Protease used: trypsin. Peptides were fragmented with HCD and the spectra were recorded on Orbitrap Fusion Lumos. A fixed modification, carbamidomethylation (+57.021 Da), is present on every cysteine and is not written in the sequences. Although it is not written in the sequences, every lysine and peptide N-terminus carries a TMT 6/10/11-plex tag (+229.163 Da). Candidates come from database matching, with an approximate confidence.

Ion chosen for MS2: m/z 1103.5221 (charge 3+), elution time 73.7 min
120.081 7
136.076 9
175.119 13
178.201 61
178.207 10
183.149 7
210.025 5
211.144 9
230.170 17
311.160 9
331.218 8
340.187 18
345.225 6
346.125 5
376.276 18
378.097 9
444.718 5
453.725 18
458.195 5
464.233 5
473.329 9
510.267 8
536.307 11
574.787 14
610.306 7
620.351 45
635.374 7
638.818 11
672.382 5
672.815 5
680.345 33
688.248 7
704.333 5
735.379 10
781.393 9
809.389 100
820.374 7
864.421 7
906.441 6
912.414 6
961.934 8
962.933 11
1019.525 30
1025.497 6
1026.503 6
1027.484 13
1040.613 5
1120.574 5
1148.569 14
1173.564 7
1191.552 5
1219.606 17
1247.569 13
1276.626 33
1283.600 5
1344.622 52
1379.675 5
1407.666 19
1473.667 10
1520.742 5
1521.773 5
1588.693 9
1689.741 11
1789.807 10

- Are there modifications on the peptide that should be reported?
  No, none to report.

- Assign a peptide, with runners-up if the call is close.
  - TFSDEPLEAGMIVTDEPGYYEDGAFGIR (almost certain, 99%)

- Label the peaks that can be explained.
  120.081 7 immonium F
136.076 9 immonium Y
175.119 13 y1+
178.201 61 ?
178.207 10 ?
183.149 7 int PL-CO
210.025 5 ?
211.144 9 int PL
230.170 17 tag ion
311.160 9 ?
331.218 8 b1+
340.187 18 int EPL
345.225 6 y3+
346.125 5 int TDE
376.276 18 ?
378.097 9 ?
444.718 5 ?
453.725 18 ?
458.195 5 ?
464.233 5 ?
473.329 9 ?
510.267 8 ?
536.307 11 ?
574.787 14 ?
610.306 7 ?
620.351 45 y6+
635.374 7 ?
638.818 11 ?
672.382 5 ?
672.815 5 y12++
680.345 33 b4+
688.248 7 ?
704.333 5 ?
735.379 10 y7+
781.393 9 a5+
809.389 100 b5+
820.374 7 ?
864.421 7 y8+
906.441 6 b6+
912.414 6 ?
961.934 8 ?
962.933 11 ?
1019.525 30 b7+
1025.497 6 ?
1026.503 6 ?
1027.484 13 y9+
1040.613 5 ?
1120.574 5 a8+
1148.569 14 b8+
1173.564 7 ?
1191.552 5 ?
1219.606 17 b9+
1247.569 13 y11+
1276.626 33 b10+
1283.600 5 ?
1344.622 52 y12+
1379.675 5 a11+
1407.666 19 b11+
1473.667 10 y13+
1520.742 5 b12+
1521.773 5 ?
1588.693 9 y14+
1689.741 11 y15+
1789.807 10 ?

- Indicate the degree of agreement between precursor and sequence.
  The mass error is +0.3 ppm, as the calculated m/z is 1103.5217.

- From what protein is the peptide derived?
  Xaa-Pro aminopeptidase 1 (Xpnpep1, Q6P1B1), residues 508 to 535.

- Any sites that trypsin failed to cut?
  No.

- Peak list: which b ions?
  b1, b4, b5, b6, b7, b8, b9, b10, b11 and b12.